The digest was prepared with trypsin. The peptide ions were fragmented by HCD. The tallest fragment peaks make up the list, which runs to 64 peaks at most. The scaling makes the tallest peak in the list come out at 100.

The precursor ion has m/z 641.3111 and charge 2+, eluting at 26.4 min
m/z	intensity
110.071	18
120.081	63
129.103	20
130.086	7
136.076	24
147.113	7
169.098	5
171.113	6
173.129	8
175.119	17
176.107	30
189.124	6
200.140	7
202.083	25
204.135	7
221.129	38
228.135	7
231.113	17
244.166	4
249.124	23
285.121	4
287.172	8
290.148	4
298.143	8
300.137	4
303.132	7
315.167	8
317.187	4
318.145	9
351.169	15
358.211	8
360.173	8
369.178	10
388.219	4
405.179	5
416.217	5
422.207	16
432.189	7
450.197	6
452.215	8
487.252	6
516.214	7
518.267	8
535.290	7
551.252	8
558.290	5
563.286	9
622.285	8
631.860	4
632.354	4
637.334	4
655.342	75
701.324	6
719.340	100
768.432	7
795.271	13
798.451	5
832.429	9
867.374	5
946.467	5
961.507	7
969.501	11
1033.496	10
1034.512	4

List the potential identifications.
1) FTSNLPAEAM(ox)GK | 99%

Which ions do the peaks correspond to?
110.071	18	n/a
120.081	63	imm(F)
129.103	20	y1-H2O
130.086	7	y1-NH3
136.076	24	n/a
147.113	7	y1
169.098	5	int(PA)
171.113	6	n/a
173.129	8	n/a
175.119	17	n/a
176.107	30	n/a
189.124	6	n/a
200.140	7	int(NL-CO)
202.083	25	int(SN)
204.135	7	y2
221.129	38	a2
228.135	7	int(NL)
231.113	17	b2-H2O
244.166	4	n/a
249.124	23	b2
285.121	4	n/a
287.172	8	y3-CH4SO
290.148	4	n/a
298.143	8	n/a
300.137	4	n/a
303.132	7	y6-NH3++
315.167	8	int(SNL)
317.187	4	n/a
318.145	9	b3-H2O
351.169	15	y3
358.211	8	y4-CH4SO
360.173	8	y7++
369.178	10	int(PAEA)
388.219	4	n/a
405.179	5	y4-NH3
416.217	5	int(TSNL)
422.207	16	y4
432.189	7	b4-H2O
450.197	6	b4
452.215	8	n/a
487.252	6	y5-CH4SO
516.214	7	int(PAEAM(ox))
518.267	8	n/a
535.290	7	a5
551.252	8	y5
558.290	5	y6-CH4SO
563.286	9	b5
622.285	8	y6
631.860	4	n/a
632.354	4	n/a
637.334	4	n/a
655.342	75	y7-CH4SO
701.324	6	y7-H2O
719.340	100	y7
768.432	7	n/a
795.271	13	n/a
798.451	5	n/a
832.429	9	y8
867.374	5	n/a
946.467	5	y9
961.507	7	n/a
969.501	11	y10-CH4SO
1033.496	10	y10
1034.512	4	n/a

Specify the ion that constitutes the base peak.
That peak, m/z 719.340, is y7: the last 7 residues (PAEAMGK), charge 1+.